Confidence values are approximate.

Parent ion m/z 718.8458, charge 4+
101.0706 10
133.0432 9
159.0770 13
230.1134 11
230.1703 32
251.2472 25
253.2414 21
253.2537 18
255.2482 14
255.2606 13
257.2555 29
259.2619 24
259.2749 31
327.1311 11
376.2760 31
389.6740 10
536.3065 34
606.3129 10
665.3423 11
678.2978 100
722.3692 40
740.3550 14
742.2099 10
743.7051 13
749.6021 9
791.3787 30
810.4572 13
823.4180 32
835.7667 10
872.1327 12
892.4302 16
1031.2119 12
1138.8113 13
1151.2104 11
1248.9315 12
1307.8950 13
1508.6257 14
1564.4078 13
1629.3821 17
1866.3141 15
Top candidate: [TMT6plex]-SMDDLTQDQTVQETDITGEC[Carbamidomethyl]K[TMT6plex] - fairly high
Modifications: a TMT 6/10/11-plex tag on the N-terminus, carbamidomethylation on C20 and a TMT 6/10/11-plex tag on K21
Chemical formula: C111[13C]8H196N28[15N]2O47S2
Precursor error: +0.7 ppm
Explained intensity: 45%
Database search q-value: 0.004
Observed mass: 2871.354 Da
Stretches of unproven order: S1-D4, Q7-I16
Marked peaks: 678.2978 -> b4, 722.3692 -> y4, 536.3065 -> y2, 823.4180 -> y5, 230.1703 -> cleaved tag, 376.2760 -> y1, 791.3787 -> b5, 892.4302 -> b6, 665.3423 -> y3, 101.0706 -> imm Q, 133.0432 -> imm C(cam)

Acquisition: The biological material was derived from Mytilus galloprovincialis. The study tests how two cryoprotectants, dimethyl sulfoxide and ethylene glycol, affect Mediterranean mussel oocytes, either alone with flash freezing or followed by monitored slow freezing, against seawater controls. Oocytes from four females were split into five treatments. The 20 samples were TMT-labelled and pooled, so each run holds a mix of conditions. Experimental condition: material: oocytes; multiplexed conditions: seawater control, DMSO 1.5 M, ethylene glycol 1.5 M, each cryoprotectant with flash freezing or monitored slow freezing; fraction: 2. The protease used was trypsin. Instrument = LTQ Orbitrap Elite.